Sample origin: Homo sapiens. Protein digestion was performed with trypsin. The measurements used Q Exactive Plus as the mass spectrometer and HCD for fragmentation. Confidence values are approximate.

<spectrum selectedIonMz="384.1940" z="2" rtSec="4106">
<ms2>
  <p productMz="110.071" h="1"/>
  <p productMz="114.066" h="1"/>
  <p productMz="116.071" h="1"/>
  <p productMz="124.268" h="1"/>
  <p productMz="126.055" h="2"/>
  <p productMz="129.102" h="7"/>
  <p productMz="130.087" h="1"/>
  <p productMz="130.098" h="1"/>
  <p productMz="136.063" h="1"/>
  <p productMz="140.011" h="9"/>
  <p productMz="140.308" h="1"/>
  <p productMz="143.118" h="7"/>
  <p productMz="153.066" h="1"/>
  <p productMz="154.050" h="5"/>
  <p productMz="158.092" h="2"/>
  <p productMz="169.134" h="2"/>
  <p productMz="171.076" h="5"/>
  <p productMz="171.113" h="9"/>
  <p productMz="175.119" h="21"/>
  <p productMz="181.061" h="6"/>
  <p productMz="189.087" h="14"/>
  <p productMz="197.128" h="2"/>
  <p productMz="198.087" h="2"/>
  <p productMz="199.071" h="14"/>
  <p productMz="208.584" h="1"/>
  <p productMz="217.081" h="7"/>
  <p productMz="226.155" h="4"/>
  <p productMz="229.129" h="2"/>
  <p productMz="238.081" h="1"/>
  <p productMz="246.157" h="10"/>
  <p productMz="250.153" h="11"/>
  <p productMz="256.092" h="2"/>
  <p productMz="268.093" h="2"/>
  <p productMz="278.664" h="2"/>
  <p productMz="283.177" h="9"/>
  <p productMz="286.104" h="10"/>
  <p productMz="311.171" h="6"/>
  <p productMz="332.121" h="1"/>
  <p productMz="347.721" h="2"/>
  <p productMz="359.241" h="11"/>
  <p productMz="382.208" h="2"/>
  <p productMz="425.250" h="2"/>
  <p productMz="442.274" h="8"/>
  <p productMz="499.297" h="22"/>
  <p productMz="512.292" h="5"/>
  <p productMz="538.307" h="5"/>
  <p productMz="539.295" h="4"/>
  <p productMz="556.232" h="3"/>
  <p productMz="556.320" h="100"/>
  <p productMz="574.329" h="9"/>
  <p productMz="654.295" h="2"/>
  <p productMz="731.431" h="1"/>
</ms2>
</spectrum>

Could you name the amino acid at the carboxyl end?
Residue: arginine (R).

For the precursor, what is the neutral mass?
M = (m/z − 1.00728) × 2 = 766.373 Da.

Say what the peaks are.
- 175.119: y1 +R
- 246.157: y2 +A
- 359.241: y3 +L
- 654.295: y6 +GGT[+79.9663]
- 171.113: b2 +LG
- 158.092: y1-17
- 229.129: y2-17
- 442.274: y4-98
- 499.297: y5-98
- 250.153: y5-98^2
- 556.320: y6-98
- 278.664: y6-98^2
- 311.171: b4-98
- 143.118: a2

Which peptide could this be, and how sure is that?
LGGT[+79.9663]LAR (very strong)

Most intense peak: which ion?
The ion y6-98 gives the peak at m/z 556.320; it corresponds to the last 6 residues (GGTLAR), charge 1+ after loss of phosphoric acid.

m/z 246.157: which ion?
The ion y2 gives the peak at m/z 246.157; it corresponds to the last 2 residues (AR), charge 1+.

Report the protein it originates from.
Alpha-parvin (PARVA, Q9NVD7), residues 33 to 39 (not unique: other genes encoding it, 1).

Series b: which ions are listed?
b2.